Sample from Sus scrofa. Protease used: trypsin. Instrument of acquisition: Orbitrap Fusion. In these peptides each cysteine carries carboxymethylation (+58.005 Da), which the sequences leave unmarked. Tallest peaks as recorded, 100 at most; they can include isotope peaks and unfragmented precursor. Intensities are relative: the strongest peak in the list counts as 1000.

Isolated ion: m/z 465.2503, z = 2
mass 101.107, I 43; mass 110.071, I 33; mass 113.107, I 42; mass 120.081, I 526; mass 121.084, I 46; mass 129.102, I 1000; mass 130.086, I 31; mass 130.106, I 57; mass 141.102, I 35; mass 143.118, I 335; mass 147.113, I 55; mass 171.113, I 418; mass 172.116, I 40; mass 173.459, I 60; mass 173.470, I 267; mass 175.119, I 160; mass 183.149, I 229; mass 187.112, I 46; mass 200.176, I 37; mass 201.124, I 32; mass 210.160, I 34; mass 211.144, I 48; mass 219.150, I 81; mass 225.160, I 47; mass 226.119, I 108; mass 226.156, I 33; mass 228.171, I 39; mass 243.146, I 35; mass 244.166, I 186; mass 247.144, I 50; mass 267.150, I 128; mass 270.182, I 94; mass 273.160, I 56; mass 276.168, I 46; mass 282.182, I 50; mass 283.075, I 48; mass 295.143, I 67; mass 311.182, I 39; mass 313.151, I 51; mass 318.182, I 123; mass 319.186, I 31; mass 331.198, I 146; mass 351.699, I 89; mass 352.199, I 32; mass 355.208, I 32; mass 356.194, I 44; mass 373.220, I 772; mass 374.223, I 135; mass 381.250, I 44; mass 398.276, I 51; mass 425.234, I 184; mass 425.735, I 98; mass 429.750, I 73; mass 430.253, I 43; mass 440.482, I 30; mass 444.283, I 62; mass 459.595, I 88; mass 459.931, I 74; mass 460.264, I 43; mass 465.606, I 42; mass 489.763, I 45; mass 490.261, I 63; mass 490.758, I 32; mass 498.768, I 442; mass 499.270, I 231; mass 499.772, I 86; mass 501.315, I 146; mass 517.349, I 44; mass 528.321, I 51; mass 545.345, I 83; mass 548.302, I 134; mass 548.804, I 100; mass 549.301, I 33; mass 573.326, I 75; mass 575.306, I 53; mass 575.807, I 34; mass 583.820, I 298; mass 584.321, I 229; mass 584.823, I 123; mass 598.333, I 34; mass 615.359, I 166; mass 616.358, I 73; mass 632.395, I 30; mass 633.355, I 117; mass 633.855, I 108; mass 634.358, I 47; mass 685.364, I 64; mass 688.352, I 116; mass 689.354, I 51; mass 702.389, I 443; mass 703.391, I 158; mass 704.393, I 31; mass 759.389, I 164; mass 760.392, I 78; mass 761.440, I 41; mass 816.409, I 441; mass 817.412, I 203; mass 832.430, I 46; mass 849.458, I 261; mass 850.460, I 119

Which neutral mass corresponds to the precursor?
M = (m/z − 1.00728) × 2 = 928.486 Da.

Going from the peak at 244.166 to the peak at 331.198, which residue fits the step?
The residue mass of serine (S) is 87.032, which matches the gap of 87.032.

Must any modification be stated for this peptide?
Negative.

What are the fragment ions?
y1+ = 147.113, y2+ = 244.166, y3+ = 331.198, y4+ = 444.283, y5+ = 573.326, y6+ = 688.352, y7+ = 759.389, y8+ = 816.409, b2+ = 171.113, y1-H2O+ = 129.102, y1-NH3+ = 130.086, y2-H2O+ = 226.156, a2+ = 143.118, imm. K = 101.107, y1-H2O+ isotope = 130.106, b2+ isotope = 172.116, y6+ isotope = 689.354, y7+ isotope = 760.392, y8+ isotope = 817.412

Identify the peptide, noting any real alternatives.
LGADEISPK, confident
Looks chimeric with: KVAVFFSNKPTR, 3+, precursor 465.27. Ions: y1+ = 175.119, b2+ = 228.171, y2+ = 276.168, y3+ = 373.220, b4+ = 398.276, y4+ = 501.315, b5+ = 545.345, y5+ = 615.359, y6+ = 702.389, y7+ = 849.458